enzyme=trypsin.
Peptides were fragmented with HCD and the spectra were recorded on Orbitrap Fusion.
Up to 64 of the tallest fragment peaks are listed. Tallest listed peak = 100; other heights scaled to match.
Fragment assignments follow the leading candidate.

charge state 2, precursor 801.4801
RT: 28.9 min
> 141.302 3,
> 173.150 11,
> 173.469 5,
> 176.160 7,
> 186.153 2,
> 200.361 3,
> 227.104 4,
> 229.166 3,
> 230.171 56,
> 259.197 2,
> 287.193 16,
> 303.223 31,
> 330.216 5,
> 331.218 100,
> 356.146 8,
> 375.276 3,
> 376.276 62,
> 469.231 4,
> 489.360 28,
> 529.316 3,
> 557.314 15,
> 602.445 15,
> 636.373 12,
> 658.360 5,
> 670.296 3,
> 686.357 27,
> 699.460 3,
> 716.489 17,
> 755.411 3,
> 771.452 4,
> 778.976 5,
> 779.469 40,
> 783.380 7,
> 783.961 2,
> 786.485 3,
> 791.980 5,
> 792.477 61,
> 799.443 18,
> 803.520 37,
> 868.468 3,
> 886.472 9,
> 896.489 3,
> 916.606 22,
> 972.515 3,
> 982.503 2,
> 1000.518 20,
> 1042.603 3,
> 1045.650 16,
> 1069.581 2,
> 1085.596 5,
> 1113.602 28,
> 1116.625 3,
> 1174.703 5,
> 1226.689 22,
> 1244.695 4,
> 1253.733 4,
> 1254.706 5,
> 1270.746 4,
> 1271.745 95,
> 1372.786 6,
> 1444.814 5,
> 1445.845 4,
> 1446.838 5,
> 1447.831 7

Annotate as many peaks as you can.
y1 (376.28), y2 (489.36), y3 (602.45), y4 (716.49), y5 (803.52), y6 (916.61), y7 (1045.65), y9 (1271.75), y9^2 (636.37), b1 (331.22), b3 (557.31), b4 (686.36), b5 (799.44), b6 (886.47), b7 (1000.52), b8 (1113.60), b9 (1226.69), y4-NH3 (699.46), y9-H2O (1253.73), b6-H2O (868.47), b7-H2O (982.50), a1 (303.22), a3 (529.32), a4 (658.36), a5 (771.45), parent-H2O^2 (792.48), internal-PE (227.10), internal-PEE (356.15), internal-PEEL (469.23), intact tag (230.17)

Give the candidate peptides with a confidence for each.
#1 (tmt)-TPEELSNLIK(tmt)	0.99

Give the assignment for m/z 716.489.
m/z 716.489 = y4; the last 4 residues (NLIK), charge 1+.

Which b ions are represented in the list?
b1, b3, b4, b5, b6, b7, b8 and b9.

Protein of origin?
ATP synthase subunit alpha, chloroplastic (atpA, P26526), residues 5 to 14.